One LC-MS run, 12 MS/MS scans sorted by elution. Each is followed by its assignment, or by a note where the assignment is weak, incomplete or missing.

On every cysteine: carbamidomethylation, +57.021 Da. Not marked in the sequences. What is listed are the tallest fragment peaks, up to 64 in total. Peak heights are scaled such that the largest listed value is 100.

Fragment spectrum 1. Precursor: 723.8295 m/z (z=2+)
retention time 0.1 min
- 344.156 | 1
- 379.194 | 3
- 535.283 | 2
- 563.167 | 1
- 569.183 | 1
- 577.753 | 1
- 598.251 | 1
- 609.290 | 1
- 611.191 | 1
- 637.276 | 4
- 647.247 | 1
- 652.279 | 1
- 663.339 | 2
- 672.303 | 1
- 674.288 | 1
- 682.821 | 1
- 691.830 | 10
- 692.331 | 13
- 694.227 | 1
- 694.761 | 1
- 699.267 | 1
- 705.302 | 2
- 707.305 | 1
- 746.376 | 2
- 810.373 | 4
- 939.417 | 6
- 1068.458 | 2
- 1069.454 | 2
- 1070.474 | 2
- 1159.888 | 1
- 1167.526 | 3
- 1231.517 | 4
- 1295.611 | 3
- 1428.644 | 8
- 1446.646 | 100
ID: SKYEEM(+15.99)QTSATR [0.90]
Matched intensity: 84%
Identified fragments: {"precursor": 1446.65, "precursor-CH4SO^2+i": 692.33, "precursor-CH4SO^2": 691.83, "y8": 939.42, "y10": 1231.52, "y7": 810.37, "b5": 637.28, "y11-CH4SO": 1295.61, "b3": 379.19, "y10-CH4SO": 1167.53, "y9+i": 1069.45, "y9": 1068.46, "y7-CH4SO": 746.38, "y5": 535.28, "y6": 663.34}

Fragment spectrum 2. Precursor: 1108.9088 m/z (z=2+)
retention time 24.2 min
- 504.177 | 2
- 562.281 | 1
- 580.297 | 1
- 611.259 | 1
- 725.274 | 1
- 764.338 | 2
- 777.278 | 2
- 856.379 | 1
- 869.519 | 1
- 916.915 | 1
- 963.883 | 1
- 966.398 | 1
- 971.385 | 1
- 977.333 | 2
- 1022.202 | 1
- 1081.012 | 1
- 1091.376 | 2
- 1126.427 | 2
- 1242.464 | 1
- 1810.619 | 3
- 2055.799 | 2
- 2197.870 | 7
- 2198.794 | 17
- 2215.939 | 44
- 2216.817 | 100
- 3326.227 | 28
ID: DCLDGTDEANCDSDSTDAQK [0.90]
Matched intensity: 51%
From protein: Prolow-density lipoprotein receptor-related protein 1 isoform X1 (LOC106580049, A0A1S3NKZ3)
Identified fragments: {"precursor": 2216.82, "b9": 977.33, "b7": 777.28, "b10": 1091.38, "y7": 764.34, "b4": 504.18, "y10": 1126.43, "y18^2": 971.39, "y9": 966.40, "y5": 562.28}

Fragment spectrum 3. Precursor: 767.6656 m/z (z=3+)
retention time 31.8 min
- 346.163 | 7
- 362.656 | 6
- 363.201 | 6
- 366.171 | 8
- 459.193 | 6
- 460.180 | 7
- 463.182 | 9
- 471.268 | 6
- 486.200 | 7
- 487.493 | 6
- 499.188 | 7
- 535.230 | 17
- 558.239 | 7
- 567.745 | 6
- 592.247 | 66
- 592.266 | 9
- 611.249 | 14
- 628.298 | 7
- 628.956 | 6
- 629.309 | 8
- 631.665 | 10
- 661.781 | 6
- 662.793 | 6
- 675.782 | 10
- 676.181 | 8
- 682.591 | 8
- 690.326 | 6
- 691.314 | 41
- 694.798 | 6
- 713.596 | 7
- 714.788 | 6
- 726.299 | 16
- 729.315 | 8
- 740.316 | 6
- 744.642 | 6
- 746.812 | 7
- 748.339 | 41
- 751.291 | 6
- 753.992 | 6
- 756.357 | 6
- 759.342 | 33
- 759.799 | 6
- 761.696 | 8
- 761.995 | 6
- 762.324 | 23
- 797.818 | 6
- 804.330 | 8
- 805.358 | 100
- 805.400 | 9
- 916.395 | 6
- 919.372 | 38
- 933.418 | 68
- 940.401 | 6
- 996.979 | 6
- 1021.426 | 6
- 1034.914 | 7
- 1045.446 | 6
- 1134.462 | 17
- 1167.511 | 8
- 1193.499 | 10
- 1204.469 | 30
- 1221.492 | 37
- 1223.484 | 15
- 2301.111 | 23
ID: VRENEMCTNSFQGGVGACER [0.99]
Matched intensity: 61%
Identified fragments: {"y8": 805.36, "y9": 933.42, "y5": 592.25, "y6": 691.31, "y7": 748.34, "b7": 919.37, "b10": 1221.49, "b6": 759.34, "b10-NH3": 1204.47, "y4": 535.23, "b9": 1134.46, "b10^2": 611.25, "b11-H2O^2": 675.78, "a10": 1193.50, "y11": 1167.51, "b5": 628.30, "y6^2": 346.16, "y9-NH3": 916.40, "precursor-NH3^3": 762.00}

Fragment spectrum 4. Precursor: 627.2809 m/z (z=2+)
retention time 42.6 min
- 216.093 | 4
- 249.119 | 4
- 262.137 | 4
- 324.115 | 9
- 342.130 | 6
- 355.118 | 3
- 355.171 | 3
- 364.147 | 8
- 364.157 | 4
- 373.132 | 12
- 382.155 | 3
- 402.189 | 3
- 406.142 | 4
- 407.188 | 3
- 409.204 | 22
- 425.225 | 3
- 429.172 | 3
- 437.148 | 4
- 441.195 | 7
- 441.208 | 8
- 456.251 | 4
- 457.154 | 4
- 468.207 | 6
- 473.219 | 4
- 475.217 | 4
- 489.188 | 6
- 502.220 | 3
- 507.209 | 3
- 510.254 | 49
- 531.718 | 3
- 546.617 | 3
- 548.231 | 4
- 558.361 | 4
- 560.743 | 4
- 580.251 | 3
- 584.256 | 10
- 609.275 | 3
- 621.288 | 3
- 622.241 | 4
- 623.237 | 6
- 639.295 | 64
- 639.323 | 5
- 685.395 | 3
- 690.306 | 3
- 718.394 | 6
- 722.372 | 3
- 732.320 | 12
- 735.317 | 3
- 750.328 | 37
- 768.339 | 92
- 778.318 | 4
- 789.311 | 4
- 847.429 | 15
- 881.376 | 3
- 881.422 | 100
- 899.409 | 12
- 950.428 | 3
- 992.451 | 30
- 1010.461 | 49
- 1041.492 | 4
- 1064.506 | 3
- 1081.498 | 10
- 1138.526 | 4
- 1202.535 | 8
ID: DGAELEETFDK [0.99]
Matched intensity: 70%
Identified fragments: {"y7": 881.42, "y6": 768.34, "y5": 639.30, "y8": 1010.46, "y4": 510.25, "y6-H2O": 750.33, "y8-H2O": 992.45, "y3": 409.20, "b4": 373.13, "y9": 1081.50, "internal-TFD": 364.15, "y7^2": 441.21, "b5-H2O": 468.21, "a3": 216.09, "y10": 1138.53, "internal-LEET": 473.22, "y2": 262.14, "b4-H2O": 355.12, "internal-EETF": 507.21, "y5-H2O": 621.29}

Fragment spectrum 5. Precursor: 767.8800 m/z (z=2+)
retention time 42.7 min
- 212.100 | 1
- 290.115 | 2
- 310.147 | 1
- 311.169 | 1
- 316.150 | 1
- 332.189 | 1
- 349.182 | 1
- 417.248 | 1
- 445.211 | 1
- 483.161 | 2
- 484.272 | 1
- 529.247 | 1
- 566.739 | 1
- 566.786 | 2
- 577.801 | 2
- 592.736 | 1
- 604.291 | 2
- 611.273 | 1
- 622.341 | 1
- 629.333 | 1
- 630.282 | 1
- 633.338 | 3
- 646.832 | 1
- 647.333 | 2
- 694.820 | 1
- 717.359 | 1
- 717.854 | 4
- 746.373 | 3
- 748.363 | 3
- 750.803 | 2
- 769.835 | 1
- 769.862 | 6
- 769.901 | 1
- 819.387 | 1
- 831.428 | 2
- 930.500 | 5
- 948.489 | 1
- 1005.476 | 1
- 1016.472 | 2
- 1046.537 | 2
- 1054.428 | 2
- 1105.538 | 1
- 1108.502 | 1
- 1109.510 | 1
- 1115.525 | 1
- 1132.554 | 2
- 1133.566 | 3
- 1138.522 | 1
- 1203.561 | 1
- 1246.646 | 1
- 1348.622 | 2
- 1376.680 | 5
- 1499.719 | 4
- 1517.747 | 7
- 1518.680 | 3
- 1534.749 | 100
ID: TGMLSDVDRLDNAK [0.90]
Matched intensity: 61%
From protein: Plastin-3 (LOC106604087, A0ABM3ERR7)
Identified fragments: {"precursor": 1534.75, "y12": 1376.68, "y8": 930.50, "y10+i": 1133.57, "y10": 1132.55, "b3": 290.12, "y7": 831.43, "y10^2": 566.79, "b11": 1203.56, "y10-NH3": 1115.53, "b13^2": 694.82, "y3": 332.19, "y13^2": 717.36}

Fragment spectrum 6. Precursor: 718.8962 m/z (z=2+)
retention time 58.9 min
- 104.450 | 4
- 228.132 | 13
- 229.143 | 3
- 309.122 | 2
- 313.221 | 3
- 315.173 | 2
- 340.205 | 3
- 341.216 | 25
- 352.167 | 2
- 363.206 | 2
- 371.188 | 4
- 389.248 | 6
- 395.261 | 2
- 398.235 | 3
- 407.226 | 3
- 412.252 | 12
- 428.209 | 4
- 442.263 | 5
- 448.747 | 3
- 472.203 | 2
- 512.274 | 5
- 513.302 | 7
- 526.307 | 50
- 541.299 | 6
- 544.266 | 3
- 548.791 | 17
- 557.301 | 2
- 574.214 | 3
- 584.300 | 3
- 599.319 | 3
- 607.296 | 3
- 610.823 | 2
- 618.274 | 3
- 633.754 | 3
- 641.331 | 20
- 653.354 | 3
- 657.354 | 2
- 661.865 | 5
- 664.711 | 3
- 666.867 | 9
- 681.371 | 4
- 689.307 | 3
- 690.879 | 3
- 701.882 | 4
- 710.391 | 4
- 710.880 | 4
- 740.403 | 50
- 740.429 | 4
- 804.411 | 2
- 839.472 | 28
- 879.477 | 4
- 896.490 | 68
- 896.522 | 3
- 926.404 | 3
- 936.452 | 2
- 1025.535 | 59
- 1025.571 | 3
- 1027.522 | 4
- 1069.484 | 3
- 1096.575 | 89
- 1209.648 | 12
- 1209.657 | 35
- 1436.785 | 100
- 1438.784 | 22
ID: NLLAEGVVDHLTR [0.99]
Matched intensity: 79%
Identified fragments: {"precursor": 1436.79, "y10": 1096.58, "y8": 896.49, "y9": 1025.54, "y6": 740.40, "y4": 526.31, "y11": 1209.66, "y7": 839.47, "b3": 341.22, "y5": 641.33, "y10^2": 548.79, "b2": 228.13, "b4": 412.25, "a5": 513.30, "b5": 541.30, "y3": 389.25, "y12^2": 661.87, "precursor-NH3^2": 710.39, "internal-LAEG": 371.19, "y8-NH3": 879.48, "a3": 313.22, "y12-NH3^2": 653.35, "y8^2": 448.75}

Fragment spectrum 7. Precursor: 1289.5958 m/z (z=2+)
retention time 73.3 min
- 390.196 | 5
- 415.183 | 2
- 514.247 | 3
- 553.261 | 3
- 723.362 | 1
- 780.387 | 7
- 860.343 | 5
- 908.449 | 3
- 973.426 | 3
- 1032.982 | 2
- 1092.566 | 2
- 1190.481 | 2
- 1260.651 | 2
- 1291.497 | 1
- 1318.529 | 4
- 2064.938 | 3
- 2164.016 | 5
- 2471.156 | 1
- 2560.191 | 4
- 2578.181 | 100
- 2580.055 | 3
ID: DAEVVCGELGCGAPAALQGGLYGEGK [0.90]
Matched intensity: 94%
Identified fragments: {"precursor": 2578.18, "y8": 780.39, "b8": 860.34, "y22": 2164.02, "y4": 390.20, "b13": 1318.53, "b5": 514.25, "b9": 973.43, "y5": 553.26, "y21": 2064.94, "y9": 908.45, "b11": 1190.48, "y13": 1260.65, "y21^2": 1032.98, "y11": 1092.57, "b4": 415.18, "y7": 723.36}

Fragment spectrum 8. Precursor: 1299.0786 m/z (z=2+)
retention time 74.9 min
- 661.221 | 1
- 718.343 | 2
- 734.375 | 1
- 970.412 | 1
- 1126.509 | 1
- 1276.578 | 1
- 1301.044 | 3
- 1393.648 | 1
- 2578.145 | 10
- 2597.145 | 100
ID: GTGMWCGNLLDYSNNPVAQEQSR [0.60]
Identified fragments: {"precursor": 2597.15, "y6": 718.34}

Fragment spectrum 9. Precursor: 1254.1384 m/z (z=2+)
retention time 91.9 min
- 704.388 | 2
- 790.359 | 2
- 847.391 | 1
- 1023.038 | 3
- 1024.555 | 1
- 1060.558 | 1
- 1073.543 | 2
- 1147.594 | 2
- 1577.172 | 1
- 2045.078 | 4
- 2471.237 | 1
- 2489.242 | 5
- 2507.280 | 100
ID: VTFDPETGLLSSLSNLETQQTVK [0.90]
Matched intensity: 93%
Identified fragments: {"precursor": 2507.28, "y19": 2045.08, "y19^2": 1023.04, "b7": 790.36, "y6": 704.39, "b10": 1073.54, "y10": 1147.59, "y9": 1060.56, "b8": 847.39}

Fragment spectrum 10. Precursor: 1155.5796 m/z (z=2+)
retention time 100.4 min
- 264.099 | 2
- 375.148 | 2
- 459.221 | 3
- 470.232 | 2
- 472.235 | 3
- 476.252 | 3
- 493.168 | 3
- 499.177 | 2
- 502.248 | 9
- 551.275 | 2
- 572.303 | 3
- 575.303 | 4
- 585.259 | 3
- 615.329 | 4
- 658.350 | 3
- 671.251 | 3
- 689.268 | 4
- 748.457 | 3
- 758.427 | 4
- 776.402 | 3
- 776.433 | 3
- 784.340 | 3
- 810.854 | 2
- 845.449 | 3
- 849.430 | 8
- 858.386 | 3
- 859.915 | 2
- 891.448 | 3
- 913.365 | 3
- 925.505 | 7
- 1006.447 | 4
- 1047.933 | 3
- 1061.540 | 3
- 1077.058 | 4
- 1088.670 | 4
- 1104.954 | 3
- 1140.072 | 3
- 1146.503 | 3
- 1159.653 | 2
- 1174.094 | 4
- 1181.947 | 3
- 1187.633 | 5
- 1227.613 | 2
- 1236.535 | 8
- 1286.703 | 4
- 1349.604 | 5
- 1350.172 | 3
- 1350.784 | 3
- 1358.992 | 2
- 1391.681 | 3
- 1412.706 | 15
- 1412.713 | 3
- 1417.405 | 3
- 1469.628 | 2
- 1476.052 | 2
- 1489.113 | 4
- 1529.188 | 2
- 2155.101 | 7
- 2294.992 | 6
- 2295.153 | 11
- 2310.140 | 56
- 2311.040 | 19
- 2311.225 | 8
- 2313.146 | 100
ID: QSIFISVSVLTEGGGEMVEAEK [0.60]
Identified fragments: {"precursor": 2310.14, "y12": 1236.54, "y13": 1349.60, "b12-H2O": 1286.70, "y10": 1006.45, "y5": 575.30, "b4-NH3": 459.22, "b8-NH3": 845.45, "b6-H2O": 658.35, "b4": 476.25, "b5-NH3": 572.30}

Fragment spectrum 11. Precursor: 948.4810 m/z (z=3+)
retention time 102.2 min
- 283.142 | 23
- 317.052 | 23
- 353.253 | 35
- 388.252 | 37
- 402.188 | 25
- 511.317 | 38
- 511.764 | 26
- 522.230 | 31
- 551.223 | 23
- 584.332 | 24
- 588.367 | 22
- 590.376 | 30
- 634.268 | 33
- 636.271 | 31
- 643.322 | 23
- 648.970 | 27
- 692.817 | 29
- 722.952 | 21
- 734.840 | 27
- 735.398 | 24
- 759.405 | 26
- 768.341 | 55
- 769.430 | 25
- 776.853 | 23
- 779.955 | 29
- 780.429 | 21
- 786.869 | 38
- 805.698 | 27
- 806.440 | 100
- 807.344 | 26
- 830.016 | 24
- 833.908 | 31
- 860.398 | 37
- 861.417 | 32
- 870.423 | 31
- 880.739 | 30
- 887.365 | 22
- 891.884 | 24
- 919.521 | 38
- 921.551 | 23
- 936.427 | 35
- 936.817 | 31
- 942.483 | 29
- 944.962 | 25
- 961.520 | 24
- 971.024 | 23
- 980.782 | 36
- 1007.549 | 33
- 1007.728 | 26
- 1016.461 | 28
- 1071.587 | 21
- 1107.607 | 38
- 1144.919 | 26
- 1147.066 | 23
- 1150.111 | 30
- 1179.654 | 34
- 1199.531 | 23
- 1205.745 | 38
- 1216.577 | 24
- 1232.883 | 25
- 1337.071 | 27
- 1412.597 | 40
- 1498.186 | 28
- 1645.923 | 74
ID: ANTENM(+15.99)NIFFSPLGIATSLAM(+15.99)LSLGAK [0.90]
Matched intensity: 22%
Identified fragments: {"y8": 806.44, "y17": 1645.92, "y9": 919.52, "y11": 1107.61, "y4": 388.25, "y16^2": 779.96, "precursor-H2O^3": 942.48, "y19-H2O^2": 961.52, "y7": 735.40, "y6": 588.37, "b8-NH3": 887.37}

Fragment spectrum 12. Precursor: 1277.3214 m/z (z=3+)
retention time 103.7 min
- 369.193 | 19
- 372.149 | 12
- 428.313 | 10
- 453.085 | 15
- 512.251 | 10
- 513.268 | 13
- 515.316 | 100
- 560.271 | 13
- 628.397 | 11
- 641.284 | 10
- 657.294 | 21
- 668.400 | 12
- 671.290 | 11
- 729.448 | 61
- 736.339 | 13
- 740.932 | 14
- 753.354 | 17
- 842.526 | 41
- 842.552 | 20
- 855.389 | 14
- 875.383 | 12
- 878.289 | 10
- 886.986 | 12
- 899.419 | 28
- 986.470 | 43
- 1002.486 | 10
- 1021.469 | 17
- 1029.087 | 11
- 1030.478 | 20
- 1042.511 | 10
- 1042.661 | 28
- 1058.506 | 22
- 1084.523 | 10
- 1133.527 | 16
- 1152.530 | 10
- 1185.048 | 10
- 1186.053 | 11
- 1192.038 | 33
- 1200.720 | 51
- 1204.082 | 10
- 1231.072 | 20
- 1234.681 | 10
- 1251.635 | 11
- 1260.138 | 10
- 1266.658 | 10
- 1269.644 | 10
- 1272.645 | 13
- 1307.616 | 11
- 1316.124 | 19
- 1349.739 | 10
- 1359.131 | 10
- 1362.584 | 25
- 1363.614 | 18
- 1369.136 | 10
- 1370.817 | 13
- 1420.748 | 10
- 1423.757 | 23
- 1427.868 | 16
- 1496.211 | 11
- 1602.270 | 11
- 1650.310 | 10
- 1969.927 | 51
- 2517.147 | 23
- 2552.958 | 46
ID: WVQENIESFGGDPQSVTIAGESAGGISASILTLSPLAK [0.90]
Matched intensity: 50%
Identified fragments: {"y5": 515.32, "y7": 729.45, "y12": 1200.72, "b18-H2O": 1969.93, "b8": 986.47, "y8": 842.53, "b7": 899.42, "y10": 1042.66, "b12": 1362.58, "b25": 2517.15, "b5": 657.29, "b6-NH3": 753.35, "b9": 1133.53, "y15": 1427.87, "y16-H2O^2": 740.93, "internal-PQSVT": 513.27, "y14": 1370.82, "internal-QEN": 372.15, "y6": 628.40, "y22^2": 1029.09, "y26^2": 1234.68}

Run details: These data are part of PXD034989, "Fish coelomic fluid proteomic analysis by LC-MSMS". Protein cleavage by trypsin. The instrument was timsTOF Pro.